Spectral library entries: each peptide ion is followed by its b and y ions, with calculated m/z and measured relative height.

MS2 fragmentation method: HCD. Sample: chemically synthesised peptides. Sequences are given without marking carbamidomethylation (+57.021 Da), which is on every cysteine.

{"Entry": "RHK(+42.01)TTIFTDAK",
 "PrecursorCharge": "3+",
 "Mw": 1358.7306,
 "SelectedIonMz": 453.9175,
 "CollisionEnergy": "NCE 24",
 "msms": [[147.113,9.00,"y1"],[147.587,2.00,"b2²⁺"],[218.150,64.99,"y2"],[232.640,18.01,"b3²⁺"],[283.164,29.00,"b4²⁺"],[291.150,7.00,"y5²⁺"],[294.167,15.00,"b2"],[333.177,5.00,"y3"],[333.688,32.01,"b5²⁺"],[347.692,5.00,"y6²⁺"],[390.230,18.01,"b6²⁺"],[434.225,21.00,"y4"],[463.764,9.00,"b7²⁺"],[464.273,21.00,"b3"],[514.288,4.00,"b8²⁺"],[533.793,5.00,"y9²⁺"],[565.320,10.00,"b4"],[571.801,38.99,"b9²⁺"],[581.293,100.00,"y5"],[607.320,2.00,"b10²⁺"],[666.368,32.01,"b5"],[694.377,37.99,"y6"],[779.452,26.00,"b6"],[795.425,30.00,"y7"],[896.472,11.00,"y8"],[926.521,2.00,"b7"]]}

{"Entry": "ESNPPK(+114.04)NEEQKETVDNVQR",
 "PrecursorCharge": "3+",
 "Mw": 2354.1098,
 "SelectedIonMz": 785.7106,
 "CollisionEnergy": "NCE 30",
 "msms": [[175.119,6.18,"y1"],[217.082,5.15,"b2"],[303.178,3.09,"y2"],[331.125,7.22,"b3"],[516.289,11.34,"y4"],[544.788,7.22,"y9²⁺"],[608.818,5.15,"y10²⁺"],[631.316,12.37,"y5"],[730.384,10.30,"y6"],[737.860,4.12,"y12²⁺"],[794.882,13.40,"y13²⁺"],[831.432,16.49,"y7"],[915.951,6.18,"y14²⁺"],[960.474,17.53,"y8"],[964.477,53.60,"y15²⁺"],[1013.003,100.00,"y16²⁺"],[1088.569,5.15,"y9"]]}

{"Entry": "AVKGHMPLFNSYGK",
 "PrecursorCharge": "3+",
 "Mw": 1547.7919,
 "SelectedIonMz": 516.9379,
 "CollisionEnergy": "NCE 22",
 "msms": [[147.113,2.00,"y1"],[171.113,10.00,"b2"],[204.134,3.00,"y2"],[247.148,4.00,"b5²⁺"],[312.668,18.99,"b6²⁺"],[358.174,1.00,"y6²⁺"],[361.194,4.00,"b7²⁺"],[417.736,14.00,"b8²⁺"],[454.230,9.00,"y4"],[463.243,100.00,"y8²⁺"],[491.271,6.00,"b9²⁺"],[493.288,35.01,"b5"],[528.763,16.00,"y9²⁺"],[568.273,11.00,"y5"],[591.808,1.00,"b11²⁺"],[624.329,45.00,"b6"],[625.803,9.00,"y11²⁺"],[689.850,49.00,"y12²⁺"],[701.850,3.00,"b13²⁺"],[715.341,28.00,"y6"],[739.385,3.00,"y13²⁺"],[828.425,8.00,"y7"],[925.478,42.99,"y8"]]}

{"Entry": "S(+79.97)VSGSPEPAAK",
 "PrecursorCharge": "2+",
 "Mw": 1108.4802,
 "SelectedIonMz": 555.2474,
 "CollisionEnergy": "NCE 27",
 "msms": [[147.113,11.00,"y1"],[218.150,7.00,"y2"],[267.074,22.00,"b2"],[289.187,2.00,"y3"],[306.671,3.00,"y6²⁺"],[350.187,1.00,"y7²⁺"],[354.106,11.00,"b3"],[386.240,42.99,"y4"],[411.128,1.00,"b4"],[422.214,2.00,"y9²⁺"],[498.160,4.00,"b5"],[515.282,2.00,"y5"],[612.335,100.00,"y6"],[699.367,24.00,"y7"],[756.389,41.99,"y8"],[843.421,83.01,"y9"]]}

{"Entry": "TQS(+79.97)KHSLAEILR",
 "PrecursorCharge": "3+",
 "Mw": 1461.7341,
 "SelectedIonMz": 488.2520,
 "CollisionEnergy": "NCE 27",
 "msms": [[175.119,12.00,"y1"],[230.114,13.00,"b2"],[263.107,45.00,"b4²⁺"],[288.203,12.00,"y2"],[301.187,2.00,"y5²⁺"],[331.637,3.00,"b5²⁺"],[375.153,6.00,"b6²⁺"],[401.287,16.00,"y3"],[431.695,4.00,"b7²⁺"],[467.213,5.00,"b8²⁺"],[469.775,12.00,"y8²⁺"],[530.330,43.99,"y4"],[531.734,4.00,"b9²⁺"],[533.822,5.00,"y9²⁺"],[601.367,100.00,"y5"],[617.321,12.00,"y10²⁺"],[801.483,21.00,"y7"],[938.542,10.00,"y8"]]}

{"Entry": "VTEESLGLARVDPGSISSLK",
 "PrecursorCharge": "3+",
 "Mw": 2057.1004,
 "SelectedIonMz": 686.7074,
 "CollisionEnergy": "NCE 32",
 "msms": [[147.113,31.01,"y1"],[201.123,42.99,"b2"],[260.197,13.00,"y2"],[330.166,2.00,"b3"],[347.229,6.00,"y3"],[394.729,3.00,"y8²⁺"],[434.261,16.00,"y4"],[459.209,4.00,"b4"],[579.828,3.00,"y11²⁺"],[615.346,13.00,"y12²⁺"],[671.888,10.00,"y13²⁺"],[691.398,5.00,"y7"],[700.399,100.00,"y14²⁺"],[756.941,32.01,"y15²⁺"],[788.451,75.00,"y8"],[800.457,85.99,"y16²⁺"],[856.447,11.00,"b17²⁺"],[864.978,66.02,"y17²⁺"],[899.963,4.00,"b18²⁺"],[903.478,10.00,"y9"],[929.499,91.99,"y18²⁺"],[980.023,50.00,"y19²⁺"]]}

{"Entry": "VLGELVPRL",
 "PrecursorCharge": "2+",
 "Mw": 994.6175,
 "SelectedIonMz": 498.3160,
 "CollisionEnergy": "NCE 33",
 "msms": [[213.160,15.00,"b2"],[270.181,4.00,"b3"],[385.256,15.00,"y3"],[399.224,3.00,"b4"],[484.324,15.00,"y4"],[597.408,23.00,"y5"],[726.451,7.00,"y6"],[783.472,100.00,"y7"],[896.556,13.00,"y8"]]}

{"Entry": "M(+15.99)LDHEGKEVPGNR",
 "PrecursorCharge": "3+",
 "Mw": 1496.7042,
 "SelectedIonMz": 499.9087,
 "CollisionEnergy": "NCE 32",
 "msms": [[175.119,3.00,"y1"],[222.122,26.00,"y4²⁺"],[261.127,3.00,"b2"],[271.656,1.00,"y5²⁺"],[346.183,7.00,"y3"],[376.154,2.00,"b3"],[414.189,3.00,"b7²⁺"],[428.735,1.00,"y8²⁺"],[443.236,100.00,"y4"],[478.711,13.00,"b8²⁺"],[493.257,1.00,"y9²⁺"],[513.213,2.00,"b4"],[528.245,7.00,"b9²⁺"],[542.305,11.00,"y5"],[561.786,7.00,"y10²⁺"],[619.300,10.00,"y11²⁺"],[642.255,3.00,"b5"],[671.347,9.00,"y6"],[675.842,4.00,"y12²⁺"],[699.277,3.00,"b6"],[827.372,3.00,"b7"],[856.464,2.00,"y8"],[956.414,2.00,"b8"],[985.506,1.00,"y9"],[1055.483,1.00,"b9"]]}

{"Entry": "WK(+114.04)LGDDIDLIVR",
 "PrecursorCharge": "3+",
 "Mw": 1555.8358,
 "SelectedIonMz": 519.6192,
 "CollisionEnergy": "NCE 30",
 "msms": [[175.119,11.00,"y1"],[250.681,4.00,"y4²⁺"],[274.187,23.00,"y2"],[387.271,43.99,"y3"],[415.196,6.00,"b6²⁺"],[429.224,14.00,"b2"],[500.355,41.99,"y4"],[542.309,7.00,"b3"],[615.382,100.00,"y5"],[714.357,4.00,"b5"],[728.466,3.00,"y6"],[829.384,56.01,"b6"],[942.468,4.00,"b7"],[1057.495,11.00,"b8"]]}